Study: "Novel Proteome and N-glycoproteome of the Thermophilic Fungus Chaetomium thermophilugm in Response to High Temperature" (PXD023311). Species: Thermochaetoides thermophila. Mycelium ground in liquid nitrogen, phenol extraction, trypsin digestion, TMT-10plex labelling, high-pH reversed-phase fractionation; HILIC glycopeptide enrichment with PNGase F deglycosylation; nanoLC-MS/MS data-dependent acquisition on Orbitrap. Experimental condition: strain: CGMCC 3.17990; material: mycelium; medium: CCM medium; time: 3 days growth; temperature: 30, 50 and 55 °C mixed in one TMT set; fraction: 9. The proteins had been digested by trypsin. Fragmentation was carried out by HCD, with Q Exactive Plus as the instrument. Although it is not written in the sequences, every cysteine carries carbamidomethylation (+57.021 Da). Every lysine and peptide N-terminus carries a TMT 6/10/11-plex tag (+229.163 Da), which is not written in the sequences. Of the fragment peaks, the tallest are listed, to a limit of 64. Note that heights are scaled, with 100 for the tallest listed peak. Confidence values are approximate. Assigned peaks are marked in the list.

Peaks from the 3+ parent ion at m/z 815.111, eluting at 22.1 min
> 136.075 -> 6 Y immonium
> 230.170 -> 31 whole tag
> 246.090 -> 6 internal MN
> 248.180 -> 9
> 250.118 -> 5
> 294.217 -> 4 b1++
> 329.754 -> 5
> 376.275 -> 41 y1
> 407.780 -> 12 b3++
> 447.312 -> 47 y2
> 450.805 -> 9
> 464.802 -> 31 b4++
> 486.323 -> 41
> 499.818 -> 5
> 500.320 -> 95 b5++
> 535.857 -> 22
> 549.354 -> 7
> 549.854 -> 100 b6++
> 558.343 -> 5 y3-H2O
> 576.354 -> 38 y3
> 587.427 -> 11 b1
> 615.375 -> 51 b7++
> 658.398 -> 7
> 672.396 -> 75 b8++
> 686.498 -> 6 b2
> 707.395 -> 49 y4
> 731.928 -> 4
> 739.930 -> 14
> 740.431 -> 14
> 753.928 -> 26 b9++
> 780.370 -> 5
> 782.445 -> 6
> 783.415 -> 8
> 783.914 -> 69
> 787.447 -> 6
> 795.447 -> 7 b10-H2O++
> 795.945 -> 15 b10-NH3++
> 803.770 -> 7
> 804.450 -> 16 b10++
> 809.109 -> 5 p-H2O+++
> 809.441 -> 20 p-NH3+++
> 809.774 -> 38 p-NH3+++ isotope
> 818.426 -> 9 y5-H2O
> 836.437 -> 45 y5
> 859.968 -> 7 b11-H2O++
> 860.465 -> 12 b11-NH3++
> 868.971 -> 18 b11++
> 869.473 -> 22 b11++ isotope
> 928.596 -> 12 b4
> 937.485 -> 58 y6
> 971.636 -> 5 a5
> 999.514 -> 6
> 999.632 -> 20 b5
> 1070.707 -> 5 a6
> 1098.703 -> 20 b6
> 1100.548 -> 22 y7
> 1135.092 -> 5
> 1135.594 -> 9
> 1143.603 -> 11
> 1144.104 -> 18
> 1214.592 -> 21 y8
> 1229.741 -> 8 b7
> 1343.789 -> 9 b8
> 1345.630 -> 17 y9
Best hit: KVQNAVMNYTEMEAK (confidence 99%)
Mods: only the fixed ones | Molecular formula: C98[13C]12H182N23[15N]3O31S2 | Calculated mass: 2442.3219 Da | Precursor neutral mass: 2442.311 Da